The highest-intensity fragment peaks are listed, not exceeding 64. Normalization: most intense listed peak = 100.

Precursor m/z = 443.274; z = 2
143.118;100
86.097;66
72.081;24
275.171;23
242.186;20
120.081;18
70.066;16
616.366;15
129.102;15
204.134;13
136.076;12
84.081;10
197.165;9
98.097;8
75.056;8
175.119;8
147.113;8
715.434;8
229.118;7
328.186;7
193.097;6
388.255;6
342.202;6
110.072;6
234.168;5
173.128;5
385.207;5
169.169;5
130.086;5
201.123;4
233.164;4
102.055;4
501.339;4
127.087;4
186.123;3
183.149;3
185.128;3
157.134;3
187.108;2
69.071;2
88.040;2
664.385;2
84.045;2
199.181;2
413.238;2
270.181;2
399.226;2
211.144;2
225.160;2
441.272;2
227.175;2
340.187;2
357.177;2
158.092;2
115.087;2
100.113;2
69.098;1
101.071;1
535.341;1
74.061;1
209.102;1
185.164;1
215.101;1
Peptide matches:
* (+57.02)-IVDLIAGK - 90%
Modified residues: carbamidomethylation on the N-terminus; Molecular formula: C40H72N10O12; Explained intensity: 71%; Backbone bonds with an ion: 7 of 7; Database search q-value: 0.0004; Protein match: Redoxin domain-containing protein (PTTT1_LOCUS50201, A0A8J9X9T1); Position in protein: 72-79; Species: Phaeodactylum tricornutum; Neutral mass: 884.533 Da; Stretches of unproven order: none
Assignments:
| m/z | ion |
|---|---|
| 72.081 | imm(V) |
| 84.081 | imm(K-NH3) |
| 86.097 | imm(L/I) |
| 88.040 | imm(D) |
| 129.102 | y1-H2O |
| 130.086 | y1-NH3 |
| 143.118 | a1 |
| 147.113 | y1 |
| 157.134 | int. IA-CO |
| 185.128 | int. IA |
| 186.123 | y2-H2O |
| 187.108 | y2-NH3 |
| 199.181 | int. LI-CO |
| 201.123 | int. DL-CO |
| 204.134 | y2 |
| 215.101 | int. VD |
| 227.175 | int. LI |
| 229.118 | int. DL |
| 242.186 | a2 |
| 270.181 | b2 |
| 275.171 | y3 |
| 328.186 | int. VDL |
| 342.202 | int. DLI |
| 385.207 | b3 |
| 388.255 | y4 |
| 413.238 | int. DLIA |
| 441.272 | int. VDLI |
| 501.339 | y5 |
| 616.366 | y6 |
| 715.434 | y7 |

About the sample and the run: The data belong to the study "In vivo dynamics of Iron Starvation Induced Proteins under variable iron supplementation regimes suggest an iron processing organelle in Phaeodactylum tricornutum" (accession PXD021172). Organism of origin: Phaeodactylum tricornutum. Digestion: trypsin. The data come from Q Exactive Plus.